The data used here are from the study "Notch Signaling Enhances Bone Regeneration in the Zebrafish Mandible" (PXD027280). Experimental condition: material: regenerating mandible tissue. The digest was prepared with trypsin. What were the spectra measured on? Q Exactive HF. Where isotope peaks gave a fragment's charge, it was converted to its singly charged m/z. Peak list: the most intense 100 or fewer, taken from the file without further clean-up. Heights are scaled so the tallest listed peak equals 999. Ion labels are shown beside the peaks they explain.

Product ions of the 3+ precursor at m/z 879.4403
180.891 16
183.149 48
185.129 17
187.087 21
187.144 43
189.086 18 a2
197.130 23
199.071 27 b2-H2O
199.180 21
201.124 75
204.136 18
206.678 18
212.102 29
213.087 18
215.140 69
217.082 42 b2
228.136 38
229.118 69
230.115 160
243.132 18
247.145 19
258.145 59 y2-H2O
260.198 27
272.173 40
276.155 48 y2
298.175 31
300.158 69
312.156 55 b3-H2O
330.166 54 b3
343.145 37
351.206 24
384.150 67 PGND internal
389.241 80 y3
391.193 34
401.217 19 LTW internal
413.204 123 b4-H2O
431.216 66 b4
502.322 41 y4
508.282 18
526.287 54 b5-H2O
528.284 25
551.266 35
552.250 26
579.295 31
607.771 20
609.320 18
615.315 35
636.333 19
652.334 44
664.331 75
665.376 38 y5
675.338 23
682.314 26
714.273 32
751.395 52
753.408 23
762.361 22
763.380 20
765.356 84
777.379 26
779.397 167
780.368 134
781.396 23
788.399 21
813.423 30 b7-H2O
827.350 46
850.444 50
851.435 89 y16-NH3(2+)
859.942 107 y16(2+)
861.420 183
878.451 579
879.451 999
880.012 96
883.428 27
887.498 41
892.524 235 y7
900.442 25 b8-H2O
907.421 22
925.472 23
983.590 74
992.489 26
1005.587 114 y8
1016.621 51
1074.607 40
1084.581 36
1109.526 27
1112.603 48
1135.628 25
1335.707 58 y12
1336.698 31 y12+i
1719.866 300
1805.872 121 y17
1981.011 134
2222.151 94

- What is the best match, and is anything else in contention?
  DTLTLTWSPGNDGGSEIINYIIEK (confidence 0.99)

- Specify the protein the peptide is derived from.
  Titin isoform X1 (ttn.2, A0AC58GHF7), residues 29832 to 29855.

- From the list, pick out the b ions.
  b2, b3 and b4.

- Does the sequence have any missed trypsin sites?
  It has none.

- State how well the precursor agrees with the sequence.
  Calculated m/z 879.4412 implies an error of -1.0 ppm.